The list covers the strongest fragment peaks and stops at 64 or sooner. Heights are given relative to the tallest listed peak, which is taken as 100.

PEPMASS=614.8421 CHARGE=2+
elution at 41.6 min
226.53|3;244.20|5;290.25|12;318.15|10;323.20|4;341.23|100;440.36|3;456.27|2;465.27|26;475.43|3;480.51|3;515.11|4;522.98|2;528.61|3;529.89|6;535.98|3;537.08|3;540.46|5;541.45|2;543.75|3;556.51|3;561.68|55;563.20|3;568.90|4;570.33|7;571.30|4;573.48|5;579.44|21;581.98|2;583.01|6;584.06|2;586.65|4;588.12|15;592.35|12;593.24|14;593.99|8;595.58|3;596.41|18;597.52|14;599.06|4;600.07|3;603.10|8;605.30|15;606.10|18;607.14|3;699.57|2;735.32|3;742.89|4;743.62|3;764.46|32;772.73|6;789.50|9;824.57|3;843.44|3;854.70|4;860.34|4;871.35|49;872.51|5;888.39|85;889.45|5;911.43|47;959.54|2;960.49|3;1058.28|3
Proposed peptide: [+57.0215]-LFM[+15.9949]PNLVPPK (probable, 85%)
PTMs: carbamidomethylation on the N-terminus and oxidation on M3; Formula: C58H93N13O14S; Cleavages seen: 5 of 9; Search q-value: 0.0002; Neutral mass: 1227.670 Da
Ions assigned:
244.20,y2
341.23,y3
440.36,y4
764.46,y7
911.43,y8
318.15,b2
465.27,b3
789.50,b6
888.39,b7
323.20,y3-H2O
871.35,b7-NH3
290.25,a2
606.10,precursor-H2O^2
872.51,b7-NH3 isotope
889.45,b7 isotope

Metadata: Material from Mus musculus was analysed. The sample: material: heart ventricle lysate; treatment: no antibody (beads only). The protease used was trypsin. Acquisition: CID on LTQ Orbitrap Discovery. Fragment m/z values are accurate only to about 0.5.